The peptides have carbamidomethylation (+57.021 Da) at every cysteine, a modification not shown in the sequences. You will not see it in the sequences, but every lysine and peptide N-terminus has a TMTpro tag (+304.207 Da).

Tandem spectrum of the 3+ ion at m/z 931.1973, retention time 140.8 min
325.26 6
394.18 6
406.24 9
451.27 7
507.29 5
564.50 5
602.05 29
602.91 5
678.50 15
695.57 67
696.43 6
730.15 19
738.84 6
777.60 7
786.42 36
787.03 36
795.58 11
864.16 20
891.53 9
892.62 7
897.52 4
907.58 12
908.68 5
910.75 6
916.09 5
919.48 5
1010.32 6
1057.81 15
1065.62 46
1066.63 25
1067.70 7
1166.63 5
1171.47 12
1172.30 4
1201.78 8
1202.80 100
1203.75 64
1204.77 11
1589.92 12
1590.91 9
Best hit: TPSFGISAPQVSIPDVNVNLK
Est. probability: 90%
Next best: none
PTMs: only the fixed ones; Chemical formula: C114[13C]14H209N27[15N]4O37; Monoisotopic mass: 2790.5777 Da; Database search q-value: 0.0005; Protein's organism: Homo sapiens; Precursor neutral mass: 2790.570 Da
Fragment matches:
325.26 6 ?
394.18 6 ?
406.24 9 b1
451.27 7 y1
507.29 5 ?
564.50 5 y2
602.05 29 y8^2+
602.91 5 ?
678.50 15 y3
695.57 67 b11^2+
696.43 6 ?
730.15 19 b12-H2O^2+
738.84 6 b12^2+
777.60 7 y4
786.42 36 b13-H2O^2+
787.03 36 ?
795.58 11 b13^2+
864.16 20 y13^2+
891.53 9 y5
892.62 7 ?
897.52 4 ?
907.58 12 b6
908.68 5 b6 isotope
910.75 6 ?
916.09 5 ?
919.48 5 ?
1010.32 6 ?
1057.81 15 b18^2+
1065.62 46 b8
1066.63 25 b8 isotope
1067.70 7 ?
1166.63 5 ?
1171.47 12 b20^2+
1172.30 4 ?
1201.78 8 ?
1202.80 100 y8
1203.75 64 y8 isotope
1204.77 11 ?
1589.92 12 b13
1590.91 9 b13 isotope

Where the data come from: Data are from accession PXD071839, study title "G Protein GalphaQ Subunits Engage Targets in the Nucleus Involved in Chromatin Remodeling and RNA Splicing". The origin of the sample is Homo sapiens. The protease used was trypsin. Fragmentation: CID; instrument: Orbitrap Fusion. Fragment tolerance: 0.5 m/z.